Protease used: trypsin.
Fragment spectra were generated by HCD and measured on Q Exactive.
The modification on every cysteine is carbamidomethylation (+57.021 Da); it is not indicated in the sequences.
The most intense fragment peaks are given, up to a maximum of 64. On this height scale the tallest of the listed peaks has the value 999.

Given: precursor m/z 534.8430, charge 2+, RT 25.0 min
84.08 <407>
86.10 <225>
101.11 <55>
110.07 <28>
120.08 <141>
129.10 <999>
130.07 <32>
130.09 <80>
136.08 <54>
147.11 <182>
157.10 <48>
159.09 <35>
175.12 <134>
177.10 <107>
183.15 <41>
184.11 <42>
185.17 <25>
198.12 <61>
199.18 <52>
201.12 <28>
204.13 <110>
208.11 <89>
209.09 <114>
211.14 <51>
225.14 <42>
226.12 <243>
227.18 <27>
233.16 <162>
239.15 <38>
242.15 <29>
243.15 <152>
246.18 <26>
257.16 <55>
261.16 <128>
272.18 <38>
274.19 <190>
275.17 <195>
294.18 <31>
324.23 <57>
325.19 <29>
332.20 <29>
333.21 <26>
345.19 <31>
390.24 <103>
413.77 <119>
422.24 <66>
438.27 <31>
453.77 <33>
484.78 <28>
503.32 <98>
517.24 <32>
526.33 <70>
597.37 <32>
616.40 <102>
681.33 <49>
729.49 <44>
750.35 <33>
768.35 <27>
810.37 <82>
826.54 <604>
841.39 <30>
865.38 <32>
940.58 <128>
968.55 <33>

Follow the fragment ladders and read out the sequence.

Neutral mass 1067.671 Da (precursor m/z 534.8430, 2+).

With water plus a proton (19.018) as the starting point, the y ladder from the C-terminus reads:
y1 147.11: +128.09 = K
y2 246.18: +99.07 = V
y3 333.21: +87.03 = S
y4 390.24: +57.03 = G
y5 503.32: +113.08 = L/I
y6 616.40: +113.08 = L/I
y7 729.49: +113.09 = L/I
y8 826.54: +97.05 = P
y9 940.58: +114.04 = N
Gap from the last y ion to MH+: 128.10 = K

KNPLLIGSVK matches; calculated mass 1067.670 Da. The mass differences alone cannot distinguish L from I.

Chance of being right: 99%
Matched peaks:
- immonium K-NH3, 84.08
- immonium L/I, 86.10
- a(1), 101.11
- y(1)-H2O, 129.10
- y(1)-NH3, 130.09
- y(1), 147.11
- b(2)-H2O, 225.14
- b(2)-NH3, 226.12
- b(2), 243.15
- y(2), 246.18
- internal PLL, 324.23
- internal NPL, 325.19
- y(3), 333.21
- y(4), 390.24
- y(8)++, 413.77
- internal NPLL, 438.27
- y(5), 503.32
- p-NH3++, 526.33
- y(6), 616.40
- y(7), 729.49
- y(8), 826.54
- y(9), 940.58